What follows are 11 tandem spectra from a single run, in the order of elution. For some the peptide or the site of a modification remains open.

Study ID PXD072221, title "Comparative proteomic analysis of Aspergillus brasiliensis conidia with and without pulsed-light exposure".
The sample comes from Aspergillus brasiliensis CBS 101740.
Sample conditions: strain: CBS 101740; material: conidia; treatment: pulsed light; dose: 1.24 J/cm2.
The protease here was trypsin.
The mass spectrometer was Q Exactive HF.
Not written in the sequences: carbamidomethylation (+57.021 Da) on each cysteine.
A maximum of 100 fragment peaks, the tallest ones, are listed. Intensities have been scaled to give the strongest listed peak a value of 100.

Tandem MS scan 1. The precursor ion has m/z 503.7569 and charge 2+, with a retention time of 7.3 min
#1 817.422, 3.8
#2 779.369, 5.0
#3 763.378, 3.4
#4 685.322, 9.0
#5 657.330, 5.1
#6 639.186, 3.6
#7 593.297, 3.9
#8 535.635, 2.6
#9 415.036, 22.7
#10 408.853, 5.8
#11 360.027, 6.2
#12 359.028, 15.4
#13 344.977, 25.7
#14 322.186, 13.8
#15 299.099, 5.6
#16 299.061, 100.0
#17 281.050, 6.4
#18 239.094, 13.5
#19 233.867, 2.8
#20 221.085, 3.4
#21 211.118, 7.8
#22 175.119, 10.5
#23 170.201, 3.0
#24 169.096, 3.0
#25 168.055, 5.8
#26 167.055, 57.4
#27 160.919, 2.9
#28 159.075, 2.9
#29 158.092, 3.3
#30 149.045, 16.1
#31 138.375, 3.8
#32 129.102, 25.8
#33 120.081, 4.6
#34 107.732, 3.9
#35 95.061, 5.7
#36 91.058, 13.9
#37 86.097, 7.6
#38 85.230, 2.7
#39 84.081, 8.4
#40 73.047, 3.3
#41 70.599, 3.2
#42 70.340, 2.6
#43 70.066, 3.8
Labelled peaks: 175.119: y1; 322.186: y2; 593.297: y5; 779.369: y7; 685.322: b7; 158.092: y1-NH3; 211.118: b2-NH3; 657.330: a7; 120.081: imm(F)
Peptide call: ARGEAAEFR
Est. probability: 90%
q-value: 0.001
Observed mass: 1005.499 Da

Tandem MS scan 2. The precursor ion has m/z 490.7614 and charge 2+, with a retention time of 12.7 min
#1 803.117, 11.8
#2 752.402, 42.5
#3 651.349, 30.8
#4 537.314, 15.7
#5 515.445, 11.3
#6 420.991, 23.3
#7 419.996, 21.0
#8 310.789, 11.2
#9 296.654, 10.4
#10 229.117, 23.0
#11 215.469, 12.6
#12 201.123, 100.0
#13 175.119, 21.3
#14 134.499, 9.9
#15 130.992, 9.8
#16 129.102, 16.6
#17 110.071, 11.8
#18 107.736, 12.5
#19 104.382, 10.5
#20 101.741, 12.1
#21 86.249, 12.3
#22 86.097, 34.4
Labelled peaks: 537.314: y4; 651.349: y5; 752.402: y6; 229.117: b2; 129.102: y1-H2O; 201.123: a2; 86.097: imm(L/I)
Peptide call: DITNAYRK
Est. probability: 90%
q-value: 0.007
Observed mass: 979.508 Da

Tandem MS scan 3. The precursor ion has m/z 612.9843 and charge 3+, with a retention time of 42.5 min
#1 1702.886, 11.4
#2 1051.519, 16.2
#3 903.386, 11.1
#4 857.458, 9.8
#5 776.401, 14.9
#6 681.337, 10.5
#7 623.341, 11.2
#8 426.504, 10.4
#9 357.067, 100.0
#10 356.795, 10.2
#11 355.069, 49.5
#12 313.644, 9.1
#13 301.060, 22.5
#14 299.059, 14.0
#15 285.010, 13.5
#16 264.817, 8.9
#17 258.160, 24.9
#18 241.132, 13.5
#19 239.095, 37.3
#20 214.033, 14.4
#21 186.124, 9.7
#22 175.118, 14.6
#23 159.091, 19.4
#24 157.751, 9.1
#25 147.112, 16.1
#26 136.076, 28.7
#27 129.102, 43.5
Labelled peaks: 147.112: y1; 623.341: y5; 1051.519: y9; 776.401: y13++; 857.458: b7; 129.102: y1-H2O; 258.160: a2; 159.091: imm(W)
Peptide call: WVKDEKAEDIDLTFK
Est. probability: 90%
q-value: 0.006
Observed mass: 1835.931 Da

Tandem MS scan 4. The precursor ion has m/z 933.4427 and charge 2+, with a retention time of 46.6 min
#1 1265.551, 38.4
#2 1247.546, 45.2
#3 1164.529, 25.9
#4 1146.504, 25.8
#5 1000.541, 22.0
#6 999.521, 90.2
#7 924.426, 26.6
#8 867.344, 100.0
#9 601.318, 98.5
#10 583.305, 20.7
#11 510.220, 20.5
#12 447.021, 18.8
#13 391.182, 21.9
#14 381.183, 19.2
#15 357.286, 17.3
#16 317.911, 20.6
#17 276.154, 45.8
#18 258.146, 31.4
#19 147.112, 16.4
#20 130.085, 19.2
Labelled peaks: 147.112: y1; 276.154: y2; 391.182: y3; 601.318: y5; 999.521: y9; 867.344: b8; 1164.529: b11; 1265.551: b12; 130.085: y1-NH3; 258.146: y2-H2O; 583.305: y5-H2O; 381.183: b4-H2O; 510.220: b5-H2O; 1146.504: b11-H2O; 1247.546: b12-H2O; 924.426: precursor-H2O++
Peptide call: (-17.03)-QSVTESHDPSLTPLDEK
Est. probability: 90%
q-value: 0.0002
Observed mass: 1864.871 Da

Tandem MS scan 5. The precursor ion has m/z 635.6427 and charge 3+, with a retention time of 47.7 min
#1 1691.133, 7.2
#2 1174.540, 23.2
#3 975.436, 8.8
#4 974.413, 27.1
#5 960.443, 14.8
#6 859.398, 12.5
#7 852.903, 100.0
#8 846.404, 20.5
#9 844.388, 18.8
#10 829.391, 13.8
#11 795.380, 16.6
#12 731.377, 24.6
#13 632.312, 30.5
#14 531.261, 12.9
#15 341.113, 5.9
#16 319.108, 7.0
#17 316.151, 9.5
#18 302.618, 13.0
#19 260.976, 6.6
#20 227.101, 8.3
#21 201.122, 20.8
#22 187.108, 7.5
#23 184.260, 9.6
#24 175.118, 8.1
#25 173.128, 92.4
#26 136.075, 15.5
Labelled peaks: 175.118: y1; 531.261: y4; 632.312: y5; 731.377: y6; 846.404: y7; 795.380: y13++; 852.903: y14++; 201.122: b2; 316.151: b3; 829.391: b7; 960.443: b8; 1174.540: b10; 844.388: y14-NH3++; 173.128: a2
Peptide call: TVDLERDMVDVTNNQR
Est. probability: 99%
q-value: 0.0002
Observed mass: 1903.906 Da

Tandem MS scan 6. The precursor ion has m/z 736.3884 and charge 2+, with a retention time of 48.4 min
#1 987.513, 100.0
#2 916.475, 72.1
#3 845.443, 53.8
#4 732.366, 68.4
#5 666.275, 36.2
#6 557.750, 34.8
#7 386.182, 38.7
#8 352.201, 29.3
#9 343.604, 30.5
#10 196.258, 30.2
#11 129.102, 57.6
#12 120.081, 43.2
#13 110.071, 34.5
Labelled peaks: 732.366: y7; 845.443: y8; 916.475: y9; 987.513: y10; 386.182: b3
Peptide call: AWQVAALSSPTNAR
Est. probability: 90%
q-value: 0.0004
Observed mass: 1470.762 Da

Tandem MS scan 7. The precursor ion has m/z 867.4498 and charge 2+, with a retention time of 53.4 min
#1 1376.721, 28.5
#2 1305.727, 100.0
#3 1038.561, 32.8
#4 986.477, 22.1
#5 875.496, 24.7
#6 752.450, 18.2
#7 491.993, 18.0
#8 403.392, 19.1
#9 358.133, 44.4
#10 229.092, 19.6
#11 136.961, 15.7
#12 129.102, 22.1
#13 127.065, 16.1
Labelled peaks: 875.496: y8; 1038.561: y9; 1305.727: y12; 229.092: b2; 358.133: b3
Peptide call: NNEAPAVYSLATTVQR
Est. probability: 90%
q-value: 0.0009
Observed mass: 1732.885 Da

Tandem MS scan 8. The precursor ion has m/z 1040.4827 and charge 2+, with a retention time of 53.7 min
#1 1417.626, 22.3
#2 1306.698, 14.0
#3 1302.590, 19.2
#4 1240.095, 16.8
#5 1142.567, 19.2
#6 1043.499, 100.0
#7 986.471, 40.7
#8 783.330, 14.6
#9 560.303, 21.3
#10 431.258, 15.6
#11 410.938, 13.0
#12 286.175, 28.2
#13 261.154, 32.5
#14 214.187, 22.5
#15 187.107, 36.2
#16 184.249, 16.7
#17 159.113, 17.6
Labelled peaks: 261.154: y2; 431.258: y4; 560.303: y5; 986.471: y9; 1043.499: y10; 1142.567: y11; 1302.590: y12; 1417.626: y13; 187.107: b2; 286.175: b3; 159.113: a2
Peptide call: SVVFTEDCVGPEAEEAVNK
Est. probability: 99%
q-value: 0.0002
Observed mass: 2078.951 Da

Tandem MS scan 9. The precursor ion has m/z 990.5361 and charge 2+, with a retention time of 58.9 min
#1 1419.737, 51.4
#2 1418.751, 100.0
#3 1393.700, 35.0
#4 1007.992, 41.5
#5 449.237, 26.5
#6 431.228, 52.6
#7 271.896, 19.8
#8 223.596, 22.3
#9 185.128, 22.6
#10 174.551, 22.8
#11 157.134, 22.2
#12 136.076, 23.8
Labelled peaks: 1418.751: y14; 185.128: b2; 449.237: b4; 431.228: b4-H2O; 157.134: a2; 136.076: imm(Y)
Peptide call: AIYTLPVNSSSTTISGQIK
Est. probability: 60%
Observed mass: 1979.058 Da

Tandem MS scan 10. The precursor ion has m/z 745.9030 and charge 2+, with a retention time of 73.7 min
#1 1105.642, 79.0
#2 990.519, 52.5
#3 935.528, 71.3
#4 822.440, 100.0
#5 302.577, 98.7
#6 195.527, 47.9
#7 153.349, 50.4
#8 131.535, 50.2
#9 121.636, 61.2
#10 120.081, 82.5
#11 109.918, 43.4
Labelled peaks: 822.440: y8; 935.528: y9; 1105.642: y11
Peptide call: EAGQGLLGVVSAYAR
Est. probability: 60%
Observed mass: 1489.791 Da

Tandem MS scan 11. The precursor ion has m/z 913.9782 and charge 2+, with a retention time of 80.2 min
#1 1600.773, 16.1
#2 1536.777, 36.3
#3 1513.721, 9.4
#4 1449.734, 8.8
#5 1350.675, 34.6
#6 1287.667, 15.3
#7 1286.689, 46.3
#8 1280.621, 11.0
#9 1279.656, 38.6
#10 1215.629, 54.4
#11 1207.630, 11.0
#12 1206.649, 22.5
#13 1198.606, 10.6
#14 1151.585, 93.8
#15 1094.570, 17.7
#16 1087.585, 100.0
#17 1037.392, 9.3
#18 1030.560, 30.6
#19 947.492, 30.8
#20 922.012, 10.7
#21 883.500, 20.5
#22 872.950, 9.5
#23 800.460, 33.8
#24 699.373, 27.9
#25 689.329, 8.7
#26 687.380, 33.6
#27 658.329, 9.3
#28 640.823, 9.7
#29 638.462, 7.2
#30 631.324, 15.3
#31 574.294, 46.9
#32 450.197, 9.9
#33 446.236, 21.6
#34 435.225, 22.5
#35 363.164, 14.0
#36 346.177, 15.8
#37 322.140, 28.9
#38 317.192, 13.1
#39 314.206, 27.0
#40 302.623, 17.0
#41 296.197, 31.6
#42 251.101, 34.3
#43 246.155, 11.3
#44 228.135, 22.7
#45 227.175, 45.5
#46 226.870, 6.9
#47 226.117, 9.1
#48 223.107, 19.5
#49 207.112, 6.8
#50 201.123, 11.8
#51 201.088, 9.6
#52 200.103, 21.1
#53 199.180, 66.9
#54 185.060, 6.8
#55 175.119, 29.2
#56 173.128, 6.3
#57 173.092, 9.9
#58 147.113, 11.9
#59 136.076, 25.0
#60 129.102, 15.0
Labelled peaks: 175.119: y1; 246.155: y2; 317.192: y3; 446.236: y4; 574.294: y5; 687.380: y6; 800.460: y7; 947.492: y8; 1094.570: y9; 1151.585: y10; 1279.656: y11; 1350.675: y12; 1513.721: y13; 1600.773: y14; 227.175: b2; 314.206: b3; 883.500: y8-CH4SO; 1030.560: y9-CH4SO; 1087.585: y10-CH4SO; 631.324: y11-H2O++; 1286.689: y12-CH4SO; 1536.777: y14-CH4SO; 296.197: b3-H2O; 199.180: a2; 173.092: int EA-CO; 173.128: int IS-CO; 200.103: int AQ; 201.088: int EA; 201.123: int IS; 223.107: int SY-CO; 251.101: int SY; 322.140: int SYA; 363.164: int YAQ; 435.225: int ISYA; 450.197: int SYAQ; 136.076: imm(Y)
Peptide call: IISYAQGFM(+15.99)LIQEAAR
Est. probability: 99%
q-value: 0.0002
Observed mass: 1825.942 Da